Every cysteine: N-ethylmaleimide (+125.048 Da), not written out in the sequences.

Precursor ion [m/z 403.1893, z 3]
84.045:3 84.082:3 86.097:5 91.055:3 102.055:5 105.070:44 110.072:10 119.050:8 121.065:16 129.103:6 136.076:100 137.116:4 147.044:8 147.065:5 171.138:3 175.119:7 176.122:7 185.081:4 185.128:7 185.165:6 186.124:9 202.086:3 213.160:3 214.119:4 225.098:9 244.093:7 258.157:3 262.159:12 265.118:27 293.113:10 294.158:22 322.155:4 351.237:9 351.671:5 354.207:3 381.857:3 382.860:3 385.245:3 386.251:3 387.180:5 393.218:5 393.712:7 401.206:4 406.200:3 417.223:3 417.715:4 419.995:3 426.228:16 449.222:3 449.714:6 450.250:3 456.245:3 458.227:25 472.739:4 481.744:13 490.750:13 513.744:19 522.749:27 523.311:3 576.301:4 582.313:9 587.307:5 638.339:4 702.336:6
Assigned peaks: 84.045 Imm-E-H2O, 84.082 Imm-K-NH3, 102.055 Imm-E, 110.072 Imm-H, 136.076 Imm-Y, 175.119 y1, 186.124 internal NV-CO, 214.119 internal NV, 244.093 internal EN, 258.157 y2-CH4SO, 262.159 y4-CH4SO²⁺, 265.118 a2, 293.113 b2, 294.158 y4²⁺, 322.155 y2, 351.671 y5²⁺, 381.857 parent-CH4SO³⁺, 386.251 y3-CH4SO, 401.206 y6²⁺, 426.228 y7-CH4SO²⁺, 449.222 y7-H2O²⁺, 449.714 y7-NH3²⁺, 450.250 y3, 458.227 y7²⁺, 490.750 y8-CH4SO²⁺, 513.744 y8-H2O²⁺, 522.749 y8²⁺, 523.311 y4-CH4SO, 587.307 y4, 638.339 y5-CH4SO, 702.336 y5
Suggested sequence: YENVDHKM(+15.99)R
Certainty: 99%
PTMs: oxidation on M8
Formula: C50H78N16O17S
Mass error: +0.8 ppm
Bond coverage: 8 of 8
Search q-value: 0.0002
Protein match: Failed axon connections (fax, Q95RI5)
Protein's organism: Drosophila melanogaster
Residues whose order the peaks leave open: none

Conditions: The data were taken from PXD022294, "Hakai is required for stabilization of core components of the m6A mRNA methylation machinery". The sample originates from Drosophila melanogaster. Sample conditions: strain: S2R+; material: cells; silac mix: Hakai knockdown (heavy) vs lacZ control knockdown (light), forward. Digested with trypsin. Data were collected with HCD fragmentation on Q Exactive Plus.